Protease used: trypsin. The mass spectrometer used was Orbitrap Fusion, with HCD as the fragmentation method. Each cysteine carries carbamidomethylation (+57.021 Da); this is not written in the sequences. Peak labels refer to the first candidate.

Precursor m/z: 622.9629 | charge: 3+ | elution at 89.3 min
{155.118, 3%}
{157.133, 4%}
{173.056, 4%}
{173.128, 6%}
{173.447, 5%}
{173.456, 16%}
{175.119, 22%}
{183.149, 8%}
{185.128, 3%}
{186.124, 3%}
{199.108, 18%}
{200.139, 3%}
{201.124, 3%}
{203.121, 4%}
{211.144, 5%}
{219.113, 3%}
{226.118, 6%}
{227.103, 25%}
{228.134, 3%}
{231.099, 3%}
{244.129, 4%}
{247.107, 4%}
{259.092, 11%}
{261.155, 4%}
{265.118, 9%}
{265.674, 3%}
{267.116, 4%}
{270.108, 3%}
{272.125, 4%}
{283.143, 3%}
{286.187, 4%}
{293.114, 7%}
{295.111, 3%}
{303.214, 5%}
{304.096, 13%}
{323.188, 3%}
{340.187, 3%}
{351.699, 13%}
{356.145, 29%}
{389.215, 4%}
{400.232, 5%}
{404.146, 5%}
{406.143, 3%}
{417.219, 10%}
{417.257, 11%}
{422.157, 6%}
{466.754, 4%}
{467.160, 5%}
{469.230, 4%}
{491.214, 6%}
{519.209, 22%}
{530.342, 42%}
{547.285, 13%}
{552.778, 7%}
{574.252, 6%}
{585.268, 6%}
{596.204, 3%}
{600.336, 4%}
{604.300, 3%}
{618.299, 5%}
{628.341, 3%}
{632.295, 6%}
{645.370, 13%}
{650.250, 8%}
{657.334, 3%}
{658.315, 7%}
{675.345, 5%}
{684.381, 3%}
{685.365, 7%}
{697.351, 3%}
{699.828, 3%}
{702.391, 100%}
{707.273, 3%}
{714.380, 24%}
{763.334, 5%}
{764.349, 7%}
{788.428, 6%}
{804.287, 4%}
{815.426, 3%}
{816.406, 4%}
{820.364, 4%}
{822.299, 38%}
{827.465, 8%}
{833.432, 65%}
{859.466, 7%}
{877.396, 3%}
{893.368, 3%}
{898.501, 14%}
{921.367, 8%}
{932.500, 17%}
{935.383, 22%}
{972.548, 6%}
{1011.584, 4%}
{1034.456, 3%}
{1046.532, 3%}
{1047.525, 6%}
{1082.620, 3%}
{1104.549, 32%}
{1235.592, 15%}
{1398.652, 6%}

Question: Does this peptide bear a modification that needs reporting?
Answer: The answer is no.

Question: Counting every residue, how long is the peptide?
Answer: 16 amino acid residues.

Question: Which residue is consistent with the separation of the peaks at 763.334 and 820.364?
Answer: The interval measures 57.030 and matches glycine (G), residue mass 57.021.

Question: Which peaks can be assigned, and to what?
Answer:
* 173.056 = GD internal
* 175.119 = y1+
* 183.149 = a2+
* 199.108 = PE-CO internal
* 200.139 = LN-CO internal
* 211.144 = b2+
* 227.103 = PE internal
* 228.134 = LN internal
* 231.099 = EE-CO internal
* 259.092 = EE internal
* 265.118 = EY-CO internal
* 265.674 = y4++
* 267.116 = YM-CO internal
* 272.125 = GDV internal
* 286.187 = y2-NH3+
* 293.114 = EY internal
* 295.111 = YM internal
* 303.214 = y2+
* 304.096 = MGD internal
* 323.188 = y5++
* 340.187 = b3+
* 351.699 = y6++
* 356.145 = PEE internal
* 400.232 = y3-NH3+
* 404.146 = EEY-H2O internal
* 417.219 = y7++
* 417.257 = y3+
* 422.157 = EEY internal
* 466.754 = y8++
* 467.160 = YMGD internal
* 469.230 = b4+
* 519.209 = PEEY internal
* 530.342 = y4+
* 552.778 = y10++
* 585.268 = y15+++
* 604.300 = a5+
* 618.299 = y11++
* 628.341 = y5-NH3+
* 632.295 = b5+
* 645.370 = y5+
* 650.250 = PEEYM internal
* 684.381 = y6-H2O+
* 685.365 = y6-NH3+
* 699.828 = y12++
* 702.391 = y6+
* 707.273 = PEEYMG internal
* 763.334 = b6+
* 764.349 = y13++
* 815.426 = y7-H2O+
* 816.406 = y7-NH3+
* 820.364 = b7+
* 833.432 = y7+
* 877.396 = y15++
* 932.500 = y8+
* 935.383 = b8+
* 1034.456 = b9+
* 1047.525 = y9+
* 1104.549 = y10+
* 1235.592 = y11+
* 1398.652 = y12+

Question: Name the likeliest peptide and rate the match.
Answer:
1. IPEEYMGDVMGDLNKR, 0.99